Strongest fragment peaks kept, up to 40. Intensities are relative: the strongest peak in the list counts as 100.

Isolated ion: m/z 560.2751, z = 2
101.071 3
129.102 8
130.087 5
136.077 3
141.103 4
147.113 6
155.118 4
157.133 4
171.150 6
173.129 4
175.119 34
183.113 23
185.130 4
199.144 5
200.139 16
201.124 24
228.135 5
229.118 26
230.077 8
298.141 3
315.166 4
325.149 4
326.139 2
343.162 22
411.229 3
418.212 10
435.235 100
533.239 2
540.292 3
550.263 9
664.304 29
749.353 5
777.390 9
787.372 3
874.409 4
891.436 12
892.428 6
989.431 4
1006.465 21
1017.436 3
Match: LDNLNDPYR
Certainty: very high
Alternative assignments: none found
Mods: none; Mass error: +0.0 ppm; Matched intensity: 78%; Neutral mass: 1118.536 Da; Residues the ladder does not order: P7-Y8
Explained peaks: [(136.077, "imm(Y)"), (175.119, "y1"), (200.139, "int(NL-CO)"), (201.124, "a2"), (228.135, "int(NL)"), (229.118, "b2"), (230.077, "int(DN)"), (315.166, "a3"), (325.149, "b3-H2O"), (326.139, "b3-NH3"), (343.162, "b3"), (418.212, "y3-NH3"), (435.235, "y3"), (533.239, "y4-NH3"), (550.263, "y4"), (664.304, "y5"), (777.390, "y6"), (874.409, "y7-NH3"), (891.436, "y7"), (989.431, "y8-NH3"), (1006.465, "y8")]

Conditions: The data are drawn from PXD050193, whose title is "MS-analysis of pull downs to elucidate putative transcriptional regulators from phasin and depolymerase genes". Material from Cupriavidus necator H16 was analysed. Experimental condition: strain: Re2058/pCB113 (derived from H16); material: promoter pull-down eluate from crude protein extract; medium: mineral salts medium with canola oil and urea; treatment: promoter DNA pull-down. Protease for the digest: trypsin. The instrument used was Q Exactive HF. Note that fragments of known charge are reported as if singly charged.